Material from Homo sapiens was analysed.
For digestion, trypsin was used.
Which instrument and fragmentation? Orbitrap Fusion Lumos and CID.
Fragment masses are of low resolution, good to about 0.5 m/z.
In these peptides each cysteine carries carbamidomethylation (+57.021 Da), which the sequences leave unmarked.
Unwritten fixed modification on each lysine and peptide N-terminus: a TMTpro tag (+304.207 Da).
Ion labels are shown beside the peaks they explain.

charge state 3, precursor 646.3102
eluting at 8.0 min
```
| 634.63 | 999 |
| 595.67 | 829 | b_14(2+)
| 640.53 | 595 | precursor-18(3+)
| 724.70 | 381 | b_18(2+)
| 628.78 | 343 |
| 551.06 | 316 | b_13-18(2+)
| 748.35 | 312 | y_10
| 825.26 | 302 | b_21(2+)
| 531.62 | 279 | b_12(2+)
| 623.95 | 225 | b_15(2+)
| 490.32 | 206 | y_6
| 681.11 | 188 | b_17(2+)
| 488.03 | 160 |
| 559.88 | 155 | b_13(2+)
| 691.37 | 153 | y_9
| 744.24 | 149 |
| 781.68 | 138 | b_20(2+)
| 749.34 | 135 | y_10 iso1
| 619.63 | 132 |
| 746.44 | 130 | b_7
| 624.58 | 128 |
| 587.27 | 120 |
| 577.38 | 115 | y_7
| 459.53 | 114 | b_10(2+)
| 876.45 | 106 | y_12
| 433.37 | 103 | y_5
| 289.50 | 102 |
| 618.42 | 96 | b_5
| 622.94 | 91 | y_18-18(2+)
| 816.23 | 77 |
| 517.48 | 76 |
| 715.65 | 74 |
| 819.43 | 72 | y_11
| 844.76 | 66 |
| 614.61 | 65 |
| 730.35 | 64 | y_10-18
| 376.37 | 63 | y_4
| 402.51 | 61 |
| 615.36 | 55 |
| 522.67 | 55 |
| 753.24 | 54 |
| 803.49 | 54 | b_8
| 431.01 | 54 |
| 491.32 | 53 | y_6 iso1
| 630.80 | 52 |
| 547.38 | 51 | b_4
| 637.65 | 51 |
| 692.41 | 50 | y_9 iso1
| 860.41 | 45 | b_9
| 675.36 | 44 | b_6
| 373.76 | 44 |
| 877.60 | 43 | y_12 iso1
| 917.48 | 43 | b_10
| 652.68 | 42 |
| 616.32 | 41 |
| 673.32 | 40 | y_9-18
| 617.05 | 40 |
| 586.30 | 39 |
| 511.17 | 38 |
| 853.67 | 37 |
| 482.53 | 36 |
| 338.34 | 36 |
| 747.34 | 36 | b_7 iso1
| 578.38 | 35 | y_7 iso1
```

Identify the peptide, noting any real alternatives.
  GGGAAGAGGGGSGAGGGSGGSGGR (prob. 99%)

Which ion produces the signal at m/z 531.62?
The ion b_12(2+) gives the peak at m/z 531.62; it corresponds to the first 12 residues (GGGAAGAGGGGS), charge 2+.

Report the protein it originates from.
Kelch domain-containing protein 10 (KLHDC10, Q6PID8), residues 14 to 37.